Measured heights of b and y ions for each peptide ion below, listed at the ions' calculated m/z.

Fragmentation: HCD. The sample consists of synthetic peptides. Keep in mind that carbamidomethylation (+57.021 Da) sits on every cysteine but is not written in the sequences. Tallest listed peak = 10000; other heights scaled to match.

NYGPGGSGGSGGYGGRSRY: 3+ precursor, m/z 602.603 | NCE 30
736.337;10000 <y16²⁺>
687.811;4900 <y15²⁺>
764.848;3899 <y17²⁺>
659.300;3799 <y14²⁺>
587.273;2600 <y12²⁺>
630.789;2500 <y13²⁺>
335.135;1300 <b3>
278.114;800 <b2>
558.763;700 <y11²⁺>
530.252;300 <y10²⁺>
486.736;200 <y9²⁺>
489.209;200 <b5>
846.380;200 <y18²⁺>
432.188;100 <b4>

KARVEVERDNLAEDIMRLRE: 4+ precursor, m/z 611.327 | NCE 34
409.239;10000 <y6²⁺>
813.416;4614 <b14²⁺>
148.060;2307 <y1>
466.753;1538 <y7²⁺>
620.320;1538 <y15³⁺>
544.283;769 <y13³⁺>
755.902;769 <b13²⁺>

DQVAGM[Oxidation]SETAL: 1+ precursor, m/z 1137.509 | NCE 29
343.161;10000 <b3>
618.255;9902 <b6>
244.093;9102 <b2>
414.198;6201 <b4>
471.220;5000 <b5>
724.318;4299 <y7>
795.355;4199 <y8>
834.330;3999 <b8>
935.378;3799 <b9>
705.287;3401 <b7>
1006.415;3401 <b10>
894.424;2100 <y9>
520.261;1200 <y5>
667.297;1200 <y6>
433.229;700 <y4>
203.139;400 <y2>
304.187;400 <y3>

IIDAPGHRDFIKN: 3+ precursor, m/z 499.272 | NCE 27
635.320;10000 <y11²⁺>
691.862;3101 <y12²⁺>
542.288;2400 <y9²⁺>
577.807;2200 <y10²⁺>
227.175;1200 <b2>
636.335;1100 <y5>
261.156;600 <y2>
342.202;400 <b3>
133.061;200 <y1>
561.788;100 <b10²⁺>
682.378;100 <b12²⁺>

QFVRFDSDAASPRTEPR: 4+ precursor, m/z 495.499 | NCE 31
272.172;10000 <y2>
492.765;7700 <y9²⁺>
457.246;4700 <y8²⁺>
568.620;4500 <y15³⁺>
593.794;4399 <y11²⁺>
550.278;4199 <y10²⁺>
535.597;3401 <y14³⁺>
421.728;2100 <y7²⁺>
175.119;2000 <y1>
617.643;2000 <y16³⁺>
651.308;1000 <y12²⁺>
378.212;900 <y6²⁺>
658.363;600 <y5>
724.842;500 <y13²⁺>
602.292;300 <b16³⁺>
276.134;200 <b2>
339.690;200 <b5²⁺>
401.214;200 <y3>
502.262;200 <y4>
266.156;100 <b4²⁺>

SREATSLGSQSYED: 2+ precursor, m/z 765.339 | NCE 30
745.384;10000 <b7>
1104.528;7744 <b11>
1017.496;7183 <b10>
1267.591;5352 <b12>
802.405;4929 <b8>
263.087;4648 <y2>
889.437;4365 <b9>
545.268;4226 <b5>
552.768;4226 <b11²⁺>
632.300;3098 <b6>
444.220;2253 <b4>
426.151;2113 <y3>
134.045;1971 <y1>
445.222;1267 <b9²⁺>
513.183;845 <y4>
244.140;704 <b2>
509.252;704 <b10²⁺>
373.183;563 <b3>
401.706;423 <b8²⁺>

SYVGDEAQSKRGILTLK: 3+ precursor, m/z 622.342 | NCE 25
758.428;10000 <y14²⁺>
807.962;9600 <y15²⁺>
251.103;4399 <b2>
729.917;1000 <y13²⁺>
672.404;900 <y12²⁺>
350.171;800 <b3>
607.883;500 <y11²⁺>
147.113;300 <y1>
260.197;100 <y2>
361.245;100 <y3>
572.364;100 <y10²⁺>
889.494;100 <y16²⁺>

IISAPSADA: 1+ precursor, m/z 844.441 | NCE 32
460.204;10000 <y5>
227.175;1400 <b2>
531.241;1100 <y6>
314.207;1000 <b3>
205.082;600 <y2>
363.151;600 <y4>
276.119;400 <y3>
385.245;200 <b4>
618.273;200 <y7>

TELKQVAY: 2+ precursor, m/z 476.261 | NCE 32
182.081;10000 <y1>
231.098;6899 <b2>
600.335;4199 <b5>
253.118;3101 <y2>
699.404;2800 <b6>
721.424;1600 <y6>
608.340;1400 <y5>
344.182;1100 <b3>
770.441;1100 <b7>
472.277;1000 <b4>
480.245;400 <y4>
300.671;200 <b5²⁺>
350.205;200 <b6²⁺>
850.467;100 <y7>

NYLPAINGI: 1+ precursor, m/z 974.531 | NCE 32
584.340;10000 <y6>
391.198;9302 <b3>
278.114;5698 <b2>
303.166;1899 <y3>
559.287;1500 <b5>
416.250;1000 <y4>
697.424;1000 <y7>
488.250;700 <b4>
189.123;400 <y2>
487.287;400 <y5>
672.372;300 <b6>

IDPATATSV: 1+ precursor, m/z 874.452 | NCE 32
646.341;10000 <y7>
569.293;5972 <b6>
498.256;4443 <b5>
670.341;3472 <b7>
397.208;3057 <b4>
306.166;2361 <y3>
326.171;1945 <b3>
205.118;1528 <y2>
229.118;1389 <b2>
478.251;1250 <y5>
757.373;1111 <b8>
377.203;417 <y4>

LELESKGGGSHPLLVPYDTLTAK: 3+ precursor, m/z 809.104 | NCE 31
908.472;10000 <y8>
243.134;5601 <b2>
1095.543;3000 <b11>
653.344;2900 <b13²⁺>
709.886;2800 <b14²⁺>
1007.541;2400 <y9>
548.275;2200 <b11²⁺>
759.420;2100 <b15²⁺>
1120.625;2000 <y10>
863.462;1500 <y17²⁺>
971.026;1500 <y19²⁺>
1330.762;1500 <y12>
319.198;1400 <y3>
533.329;1400 <y5>
356.218;1300 <b3>
218.150;1000 <y2>
1092.089;1000 <y21²⁺>
1035.547;900 <y20²⁺>
147.113;700 <y1>
454.740;700 <y8²⁺>
485.261;700 <b4>
596.801;700 <b12²⁺>
665.884;700 <y12²⁺>
648.356;500 <y6>
927.510;500 <y18²⁺>
946.991;500 <b18²⁺>
958.484;500 <b10>
432.282;400 <y4>
572.293;400 <b5>
811.420;400 <y7>
1233.709;400 <y11>
1517.832;400 <b15>
997.515;300 <b19²⁺>
757.409;200 <b7>
834.951;200 <y16²⁺>
889.478;200 <b17²⁺>
700.388;100 <b6>
871.452;100 <b9>

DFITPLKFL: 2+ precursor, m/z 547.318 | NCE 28
263.103;10000 <b2>
617.402;9199 <y5>
718.450;8101 <y6>
376.187;3000 <b3>
477.234;2800 <b4>
407.265;2600 <y3>
831.534;2200 <y7>
309.205;1700 <y5²⁺>
279.170;1400 <y2>
132.102;1100 <y1>
962.535;900 <b8>
359.729;500 <y6²⁺>
520.349;400 <y4>
687.371;200 <b6>
815.466;200 <b7>
416.271;100 <y7²⁺>
574.287;100 <b5>

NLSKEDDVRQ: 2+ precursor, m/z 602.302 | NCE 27
402.246;10000 <y3>
488.738;7402 <y8²⁺>
976.469;5000 <y8>
802.358;4600 <b7>
228.134;4099 <b2>
761.342;3899 <y6>
545.280;2200 <y9²⁺>
889.437;2000 <y7>
529.267;1700 <b9²⁺>
632.300;1700 <y5>
445.222;1500 <y7²⁺>
315.166;1100 <b3>
517.273;1000 <y4>
303.178;700 <y2>
572.304;700 <b5>
147.076;600 <y1>
687.331;500 <b6>
443.261;300 <b4>
901.426;200 <b8>